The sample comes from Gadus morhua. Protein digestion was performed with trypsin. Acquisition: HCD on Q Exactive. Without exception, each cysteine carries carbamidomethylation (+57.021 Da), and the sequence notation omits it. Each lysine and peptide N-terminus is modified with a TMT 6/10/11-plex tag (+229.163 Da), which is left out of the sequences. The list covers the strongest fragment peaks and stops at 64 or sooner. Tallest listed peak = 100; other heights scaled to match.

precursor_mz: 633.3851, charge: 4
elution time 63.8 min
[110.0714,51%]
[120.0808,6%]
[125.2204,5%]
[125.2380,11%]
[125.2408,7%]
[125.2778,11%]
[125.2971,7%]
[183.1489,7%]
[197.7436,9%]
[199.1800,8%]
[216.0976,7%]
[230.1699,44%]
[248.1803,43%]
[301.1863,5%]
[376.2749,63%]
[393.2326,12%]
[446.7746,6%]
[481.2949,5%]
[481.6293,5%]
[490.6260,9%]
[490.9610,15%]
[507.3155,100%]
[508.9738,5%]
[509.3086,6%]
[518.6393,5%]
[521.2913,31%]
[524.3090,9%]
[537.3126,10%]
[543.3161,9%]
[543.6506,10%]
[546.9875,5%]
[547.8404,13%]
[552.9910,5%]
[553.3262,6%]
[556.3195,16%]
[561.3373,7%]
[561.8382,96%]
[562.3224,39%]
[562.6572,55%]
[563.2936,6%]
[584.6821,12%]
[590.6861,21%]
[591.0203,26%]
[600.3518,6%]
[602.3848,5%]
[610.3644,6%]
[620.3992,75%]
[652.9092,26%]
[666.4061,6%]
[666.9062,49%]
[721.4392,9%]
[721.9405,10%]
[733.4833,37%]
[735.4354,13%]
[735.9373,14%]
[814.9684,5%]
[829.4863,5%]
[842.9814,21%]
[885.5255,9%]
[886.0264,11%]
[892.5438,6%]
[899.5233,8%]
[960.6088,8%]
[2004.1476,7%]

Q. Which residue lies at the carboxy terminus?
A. Lysine, K.

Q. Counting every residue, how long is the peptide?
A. Residues: 16.

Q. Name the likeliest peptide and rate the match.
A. YQPFKPLHTGGIIIMK - 0.99

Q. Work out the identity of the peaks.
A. y2 at 507.3155; b5^2 at 561.8382; y3 at 620.3992; y1 at 376.2749; b11^3 iso1 at 562.6572; immonium H at 110.0714; b7^2 at 666.9062; whole tag at 230.1699; b11^3 at 562.3224; y4 at 733.4833; b2 at 521.2913; b11^2 at 842.9814; b8^3 iso1 at 490.9610; b8^2 iso1 at 735.9373; b8^2 at 735.4354; b1 at 393.2326; b10^3 iso1 at 543.6506; b8^3 at 490.6260; b10^3 at 543.3161; b9^3 at 524.3090; b12^2 at 899.5233; y7 at 960.6088; int TGG at 216.0976; b6^2 at 610.3644; immonium F at 120.0808; b5-17^2 at 553.3262; int PLHTGG at 563.2936; y3-18 at 602.3848

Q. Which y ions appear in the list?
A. y1, y2, y3, y4 and y7.

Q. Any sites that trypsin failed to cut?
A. No, none.